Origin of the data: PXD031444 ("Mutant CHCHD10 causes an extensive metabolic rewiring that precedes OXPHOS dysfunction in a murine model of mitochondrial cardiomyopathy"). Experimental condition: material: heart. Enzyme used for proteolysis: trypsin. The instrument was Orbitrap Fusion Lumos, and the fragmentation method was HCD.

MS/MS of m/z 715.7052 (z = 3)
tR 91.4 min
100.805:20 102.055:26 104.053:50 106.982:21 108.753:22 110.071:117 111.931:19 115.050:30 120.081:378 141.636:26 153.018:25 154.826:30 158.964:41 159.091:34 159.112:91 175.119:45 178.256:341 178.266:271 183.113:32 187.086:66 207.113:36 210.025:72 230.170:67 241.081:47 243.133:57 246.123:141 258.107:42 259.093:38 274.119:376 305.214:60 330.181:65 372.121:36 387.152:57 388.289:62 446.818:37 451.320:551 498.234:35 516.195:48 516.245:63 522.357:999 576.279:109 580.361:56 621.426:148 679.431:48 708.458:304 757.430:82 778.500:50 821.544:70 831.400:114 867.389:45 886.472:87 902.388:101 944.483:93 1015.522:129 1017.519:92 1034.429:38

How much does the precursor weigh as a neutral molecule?
2144.094 Da, which is the difference m/z − 1.00728 multiplied by 3.

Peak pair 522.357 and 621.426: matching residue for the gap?
They sit 99.069 apart, and that matches valine (V) (residue mass 99.068).

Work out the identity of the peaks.
ion	m/z
y2	522.357
y1	451.320
Imm-F	120.081
b2	274.119
y4	708.458
y3	621.426
a2	246.123
b7	902.388
y5	821.544
b4	516.245
intact tag	305.214
IE internal	243.133
EEQ internal	387.152
Imm-M	104.053
EEQE internal	516.195
EE-H2O internal	241.081
EQ internal	258.107
EE internal	259.093
b4-H2O	498.234
Imm-W	159.091
Imm-E	102.055

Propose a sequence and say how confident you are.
{"SWIEEQEMGSFLSVAK(tmtpro)": 0.90}

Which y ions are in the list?
y1, y2, y3, y4 and y5.

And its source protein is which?
Cytosol aminopeptidase (Lap3, Q9CPY7), residues 238 to 253.

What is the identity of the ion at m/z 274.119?
m/z 274.119 is b2: the first 2 residues (SW), charge 1+.